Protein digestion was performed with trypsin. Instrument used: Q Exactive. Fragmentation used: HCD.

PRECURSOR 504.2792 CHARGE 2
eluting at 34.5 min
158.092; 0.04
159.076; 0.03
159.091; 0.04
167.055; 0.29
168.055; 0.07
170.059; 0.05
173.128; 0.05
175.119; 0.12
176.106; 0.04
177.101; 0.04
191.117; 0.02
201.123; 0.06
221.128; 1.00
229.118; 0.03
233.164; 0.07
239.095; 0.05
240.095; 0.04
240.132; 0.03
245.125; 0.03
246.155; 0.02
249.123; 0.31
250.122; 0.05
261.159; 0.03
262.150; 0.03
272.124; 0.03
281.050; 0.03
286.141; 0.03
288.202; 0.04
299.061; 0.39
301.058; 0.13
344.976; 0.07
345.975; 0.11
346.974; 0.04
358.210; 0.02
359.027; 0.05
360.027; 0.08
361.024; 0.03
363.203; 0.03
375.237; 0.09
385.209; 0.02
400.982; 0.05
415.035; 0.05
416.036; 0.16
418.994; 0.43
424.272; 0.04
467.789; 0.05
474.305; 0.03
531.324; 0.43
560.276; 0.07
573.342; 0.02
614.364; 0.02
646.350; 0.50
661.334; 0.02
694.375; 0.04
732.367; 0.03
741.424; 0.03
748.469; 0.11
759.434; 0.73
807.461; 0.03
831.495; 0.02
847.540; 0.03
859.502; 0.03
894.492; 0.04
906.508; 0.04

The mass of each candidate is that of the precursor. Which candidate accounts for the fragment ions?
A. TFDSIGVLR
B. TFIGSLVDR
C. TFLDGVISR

Result: C, TFLDGVISR. For the b and y ions, the match counts are 5 for A, 5 for B and 9 for C.

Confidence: 0.99
Peak annotations: 158.092 = y1-NH3, 173.128 = int IS-CO, 175.119 = y1, 201.123 = int IS, 221.128 = a2, 229.118 = int LD, 233.164 = int FL-CO, 245.125 = y2-NH3, 249.123 = b2, 261.159 = int FL, 262.150 = y2, 272.124 = int DGV, 286.141 = int LDG, 358.210 = y3-NH3, 375.237 = y3, 385.209 = int LDGV, 474.305 = y4, 531.324 = y5, 646.350 = y6, 741.424 = y7-H2O, 759.434 = y7, 906.508 = y8